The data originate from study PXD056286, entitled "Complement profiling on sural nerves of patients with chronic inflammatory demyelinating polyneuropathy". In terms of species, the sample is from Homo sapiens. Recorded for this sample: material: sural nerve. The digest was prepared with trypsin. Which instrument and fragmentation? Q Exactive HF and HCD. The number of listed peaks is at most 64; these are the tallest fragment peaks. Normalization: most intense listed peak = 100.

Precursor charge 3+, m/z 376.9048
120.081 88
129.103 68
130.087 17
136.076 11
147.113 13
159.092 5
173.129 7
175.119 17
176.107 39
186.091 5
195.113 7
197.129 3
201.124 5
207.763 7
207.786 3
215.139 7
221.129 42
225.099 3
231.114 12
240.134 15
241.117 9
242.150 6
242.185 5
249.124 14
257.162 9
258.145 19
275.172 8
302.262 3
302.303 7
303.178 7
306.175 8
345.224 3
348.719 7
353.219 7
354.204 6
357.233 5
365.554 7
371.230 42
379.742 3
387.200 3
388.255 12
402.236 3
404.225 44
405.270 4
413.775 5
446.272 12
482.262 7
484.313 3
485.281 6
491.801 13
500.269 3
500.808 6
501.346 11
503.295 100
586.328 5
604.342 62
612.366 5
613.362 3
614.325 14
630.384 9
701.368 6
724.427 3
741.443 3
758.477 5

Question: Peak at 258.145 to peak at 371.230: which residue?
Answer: The observed gap, 113.085, agrees with the residue mass of leucine or isoleucine (L/I), 113.084.

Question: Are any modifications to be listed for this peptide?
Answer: None to report.

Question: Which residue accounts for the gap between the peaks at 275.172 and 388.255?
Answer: The match is leucine or isoleucine (L/I): gap 113.083, residue mass 113.084.

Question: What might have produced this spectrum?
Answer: KELKELIQK - 99%

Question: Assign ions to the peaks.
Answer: 147.113 y1; 275.172 y2; 388.255 y3; 501.346 y4; 630.384 y5; 758.477 y6; 379.742 y6++; 500.808 y8++; 258.145 b2; 371.230 b3; 491.801 b8++; 129.103 y1-H2O; 130.087 y1-NH3; 257.162 y2-H2O; 484.313 y4-NH3; 612.366 y5-H2O; 613.362 y5-NH3; 240.134 b2-H2O; 241.117 b2-NH3; 353.219 b3-H2O; 354.204 b3-NH3; 306.175 b5-NH3++; 724.427 b6-NH3; 500.269 internal ELKE

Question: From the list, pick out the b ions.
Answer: b2, b3 and b8.

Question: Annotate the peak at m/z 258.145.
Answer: m/z 258.145 is due to b2, that is, the first 2 residues (KE), charge 1+.

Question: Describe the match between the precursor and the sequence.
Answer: Error +1.0 ppm vs. calculated m/z 376.9044.

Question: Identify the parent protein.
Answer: Protein S100-A6 (S100A6, P06703), residues 32 to 40.